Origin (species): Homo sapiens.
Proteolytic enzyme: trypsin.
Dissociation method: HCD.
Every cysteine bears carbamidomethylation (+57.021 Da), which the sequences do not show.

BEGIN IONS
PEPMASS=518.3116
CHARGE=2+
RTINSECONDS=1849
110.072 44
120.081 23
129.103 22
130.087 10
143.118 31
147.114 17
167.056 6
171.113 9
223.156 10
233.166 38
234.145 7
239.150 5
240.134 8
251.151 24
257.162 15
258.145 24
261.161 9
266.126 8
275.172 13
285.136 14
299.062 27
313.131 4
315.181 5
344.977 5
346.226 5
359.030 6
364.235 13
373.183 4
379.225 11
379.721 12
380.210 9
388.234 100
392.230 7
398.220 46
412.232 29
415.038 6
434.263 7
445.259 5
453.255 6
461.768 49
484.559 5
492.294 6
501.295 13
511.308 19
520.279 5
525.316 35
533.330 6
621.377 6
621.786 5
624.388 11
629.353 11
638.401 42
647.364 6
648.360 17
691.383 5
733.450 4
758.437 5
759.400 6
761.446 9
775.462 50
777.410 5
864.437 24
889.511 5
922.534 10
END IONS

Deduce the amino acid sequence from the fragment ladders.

The precursor's neutral mass is 1034.609 Da, given m/z 518.3116 and charge 2+.

The y-ion series, read from the C-terminus, with a start of 19.018 (water plus a proton):
y1 147.114: +128.096 = K
y2 275.172: +128.058 = Q
y3 412.232: +137.060 = H
y4 525.316: +113.084 = L/I
y5 638.401: +113.085 = L/I
y6 775.462: +137.061 = H
y7 922.534: +147.072 = F
Gap from the last y ion to MH+: 113.08 = L/I

Beginning at a proton (1.007), read the b ions from the N-terminus:
b2 261.161: +260.154 = a gap (could be F + L/I, in either order)
b3 398.220: +137.059 = H
b4 511.308: +113.088 = L/I
b5 624.388: +113.080 = L/I
b6 761.446: +137.058 = H
b7 889.511: +128.065 = Q
From: last b ion; to: whole peptide (MH+ - H2O); difference: 128.09 = K

For the matched peptide, IFHLLHQK, the calculated mass is 1034.603 Da. Telling L from I takes more than these masses.

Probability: 99%
Peak annotations: {"388.234": "y6²⁺", "775.462": "y6", "461.768": "y7²⁺", "398.220": "b3", "110.072": "H immonium", "638.401": "y5", "233.166": "a2", "525.316": "y4", "412.232": "y3", "251.151": "HL internal", "258.145": "y2-NH3", "120.081": "F immonium", "129.103": "y1-H2O", "511.308": "b4", "147.114": "y1", "257.162": "y2-H2O", "285.136": "FH internal", "275.172": "y2", "501.295": "HLLH internal", "364.235": "HLL internal", "379.721": "y6-NH3²⁺", "624.388": "b5", "130.087": "y1-NH3", "223.156": "HL-CO internal", "922.534": "y7", "380.210": "b3-H2O", "261.161": "b2", "761.446": "b6", "266.126": "HQ internal", "492.294": "LLHQ internal", "453.255": "y7-NH3²⁺", "621.377": "y5-NH3", "758.437": "y6-NH3", "445.259": "b7²⁺", "889.511": "b7", "733.450": "a6"}